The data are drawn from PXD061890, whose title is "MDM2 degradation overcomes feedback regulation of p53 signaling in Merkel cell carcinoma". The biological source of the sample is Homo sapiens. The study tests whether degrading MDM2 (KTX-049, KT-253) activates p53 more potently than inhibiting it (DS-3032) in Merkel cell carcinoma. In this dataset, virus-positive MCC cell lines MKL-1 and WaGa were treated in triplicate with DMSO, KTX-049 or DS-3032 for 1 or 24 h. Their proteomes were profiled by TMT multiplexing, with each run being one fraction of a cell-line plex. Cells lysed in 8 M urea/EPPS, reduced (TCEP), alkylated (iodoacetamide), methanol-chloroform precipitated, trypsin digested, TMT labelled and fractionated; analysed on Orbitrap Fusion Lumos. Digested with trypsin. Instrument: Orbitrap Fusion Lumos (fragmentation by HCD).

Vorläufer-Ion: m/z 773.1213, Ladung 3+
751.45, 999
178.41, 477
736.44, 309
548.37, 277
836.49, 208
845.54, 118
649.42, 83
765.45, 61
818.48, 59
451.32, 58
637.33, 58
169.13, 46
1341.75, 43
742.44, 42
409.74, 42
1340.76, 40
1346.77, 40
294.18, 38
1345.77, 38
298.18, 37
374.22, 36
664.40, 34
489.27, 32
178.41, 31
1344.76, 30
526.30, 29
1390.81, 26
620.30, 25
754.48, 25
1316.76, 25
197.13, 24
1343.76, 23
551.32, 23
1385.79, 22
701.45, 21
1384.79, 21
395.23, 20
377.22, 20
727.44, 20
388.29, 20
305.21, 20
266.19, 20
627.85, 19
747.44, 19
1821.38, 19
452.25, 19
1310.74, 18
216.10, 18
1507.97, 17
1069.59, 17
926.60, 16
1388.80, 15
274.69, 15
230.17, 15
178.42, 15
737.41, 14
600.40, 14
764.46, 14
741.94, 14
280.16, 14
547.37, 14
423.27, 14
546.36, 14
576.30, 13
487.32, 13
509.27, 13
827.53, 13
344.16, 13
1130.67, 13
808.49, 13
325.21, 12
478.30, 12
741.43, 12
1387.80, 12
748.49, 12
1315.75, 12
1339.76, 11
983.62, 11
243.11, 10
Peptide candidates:
#1 [TMTpro]-M[Oxidation]VITAPPVTNQPVTPK[TMTpro]: 99%
Calculated monoisotopic mass: 2316.3372 Da
Mass error: +2.1 ppm
Matched intensity: 35%
Bonds covered: 11 of 15
Protein: Transcription initiation factor TFIID subunit 8 (TAF8, Q7Z7C8)
Protein's organism: Homo sapiens
Order not fixed by the main ion series: P6-N10
Annotated peaks: 548.37 y2, 836.49 b5, 845.54 y5, 649.42 y3, 765.45 b4, 818.48 b5-H2O, 451.32 y1, 637.33 PPVTNQ internal, 1346.77 b10 iso2, 294.18 PPV internal, 1345.77 b10 iso1, 298.18 PVT internal, 664.40 b3, 1344.76 b10, 1316.76 a10, 551.32 b2, 701.45 b4-CH4SO, 395.23 PPVT internal, 305.21 whole tag, 747.44 b4-H2O, 452.25 b1, 274.69 y2^2+, 600.40 b3-CH4SO, 741.94 y11^2+ iso1, 280.16 PVT-H2O internal, 423.27 y5^2+, 487.32 b2-CH4SO, 509.27 PPVTN internal, 827.53 y5-H2O, 344.16 TNQ internal, 808.49 a5, 325.21 y3^2+, 478.30 y6-H2O^2+, 741.43 y11^2+, 748.49 y4